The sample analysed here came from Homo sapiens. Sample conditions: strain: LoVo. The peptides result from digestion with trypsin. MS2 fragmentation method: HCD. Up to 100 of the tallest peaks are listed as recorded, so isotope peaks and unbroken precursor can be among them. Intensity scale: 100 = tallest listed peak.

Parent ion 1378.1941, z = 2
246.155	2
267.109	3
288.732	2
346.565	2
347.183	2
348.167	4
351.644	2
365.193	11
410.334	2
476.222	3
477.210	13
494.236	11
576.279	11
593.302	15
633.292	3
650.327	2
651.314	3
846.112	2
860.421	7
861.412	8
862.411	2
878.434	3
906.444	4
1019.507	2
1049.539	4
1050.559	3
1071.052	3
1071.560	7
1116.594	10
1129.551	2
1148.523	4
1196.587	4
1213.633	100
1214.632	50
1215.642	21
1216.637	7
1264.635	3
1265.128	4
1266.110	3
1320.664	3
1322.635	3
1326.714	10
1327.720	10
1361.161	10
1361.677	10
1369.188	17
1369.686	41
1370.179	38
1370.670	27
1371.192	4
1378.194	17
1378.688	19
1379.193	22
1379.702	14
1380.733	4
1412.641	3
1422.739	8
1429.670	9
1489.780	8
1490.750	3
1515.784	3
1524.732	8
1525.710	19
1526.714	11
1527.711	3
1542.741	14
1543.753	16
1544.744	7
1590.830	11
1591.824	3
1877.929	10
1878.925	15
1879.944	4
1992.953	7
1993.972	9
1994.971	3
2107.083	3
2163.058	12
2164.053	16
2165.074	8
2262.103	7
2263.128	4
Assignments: [(246.155, "y2"), (267.109, "internal HE"), (347.183, "b3-H2O"), (348.167, "b3-NH3"), (365.193, "b3"), (476.222, "b4-H2O"), (477.210, "b4-NH3"), (494.236, "b4"), (576.279, "b5-NH3"), (593.302, "b5"), (633.292, "b6-NH3"), (650.327, "b6"), (860.421, "b8-H2O"), (861.412, "b8-NH3"), (862.411, "b8-NH3 13C"), (878.434, "b8"), (906.444, "y8"), (1116.594, "y10"), (1148.523, "b11-NH3"), (1213.633, "y11"), (1214.632, "y11 13C"), (1215.642, "y11 13C2"), (1216.637, "y11 13C3"), (1264.635, "y23++"), (1265.128, "y23++ 13C"), (1326.714, "y12"), (1327.720, "y12 13C"), (1369.188, "parent-H2O++"), (1369.686, "parent-NH3++"), (1370.179, "parent-NH3++ 13C"), (1370.670, "parent-NH3++ 13C2"), (1378.194, "parent++"), (1378.688, "parent++ 13C"), (1379.193, "parent++ 13C2"), (1379.702, "parent++ 13C3"), (1412.641, "b13-NH3"), (1429.670, "b13"), (1489.780, "y13"), (1524.732, "b14-H2O"), (1525.710, "b14-NH3"), (1526.714, "b14-NH3 13C"), (1527.711, "b14-NH3 13C2"), (1542.741, "b14"), (1543.753, "b14 13C"), (1544.744, "b14 13C2"), (1590.830, "y14"), (1591.824, "y14 13C"), (1877.929, "y17"), (1878.925, "y17 13C"), (1879.944, "y17 13C2"), (1992.953, "y18"), (1993.972, "y18 13C"), (1994.971, "y18 13C2"), (2163.058, "y20"), (2164.053, "y20 13C"), (2165.074, "y20 13C2")]
Proposed peptides:
1. QVHEVGLDGTETYLPPLSMSQNLAR: confident, 99%
Chemical formula: C119H191N33O40S
Theoretical neutral mass: 2754.3647 Da
Bond coverage: 14 of 24
Species: Homo sapiens
Measured neutral mass: 2754.374 Da
Stretches of unproven order: Q1-V2, G9-E11, P16-L17, S18-L23, A24-R25